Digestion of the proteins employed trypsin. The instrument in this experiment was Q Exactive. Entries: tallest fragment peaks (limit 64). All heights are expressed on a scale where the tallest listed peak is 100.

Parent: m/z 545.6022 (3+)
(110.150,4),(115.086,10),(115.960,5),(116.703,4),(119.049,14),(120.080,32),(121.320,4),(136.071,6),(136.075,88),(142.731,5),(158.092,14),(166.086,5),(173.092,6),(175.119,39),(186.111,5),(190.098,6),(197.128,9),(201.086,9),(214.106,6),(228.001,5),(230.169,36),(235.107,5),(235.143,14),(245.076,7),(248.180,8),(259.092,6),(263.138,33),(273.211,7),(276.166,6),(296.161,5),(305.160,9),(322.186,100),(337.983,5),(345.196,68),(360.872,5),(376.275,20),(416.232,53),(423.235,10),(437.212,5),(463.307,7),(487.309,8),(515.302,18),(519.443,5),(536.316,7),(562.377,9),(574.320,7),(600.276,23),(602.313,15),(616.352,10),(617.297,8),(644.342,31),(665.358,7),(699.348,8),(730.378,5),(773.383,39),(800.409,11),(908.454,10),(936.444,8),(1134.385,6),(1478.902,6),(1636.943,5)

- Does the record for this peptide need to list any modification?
  Yes - a TMT 6/10/11-plex tag on the N-terminus and deamidation on N1.

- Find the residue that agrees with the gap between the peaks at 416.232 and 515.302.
  Observed difference: 99.070. Matching residue: valine (V). Residue mass: 99.068.

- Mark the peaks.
  y_1 175.12, y_2 322.19, y_3 437.21, y_4 600.28, y_5 699.35, b_1 345.20, b_2 416.23, b_3 515.30, b_4 644.34, b_5 773.38, b_6 936.44, y_1-NH3 158.09, y_2-NH3 305.16, a_3 487.31, a_4 616.35, a_6 908.45, int. YV-CO 235.14, int. EE 259.09, int. YV 263.14, immonium F 120.08, immonium Y 136.08, cleaved tag 230.17

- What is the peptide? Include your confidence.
  [TMT6plex]-N[Deamidated]AVEEYVYDFR
Estimated probability: 99%

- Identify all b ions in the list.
  b1, b2, b3, b4, b5 and b6.

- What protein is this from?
  Heat shock 70 kDa protein 4L (HSPA4L, O95757), residues 622 to 632.

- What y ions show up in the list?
  y1, y2, y3, y4 and y5.

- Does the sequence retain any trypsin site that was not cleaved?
  None present.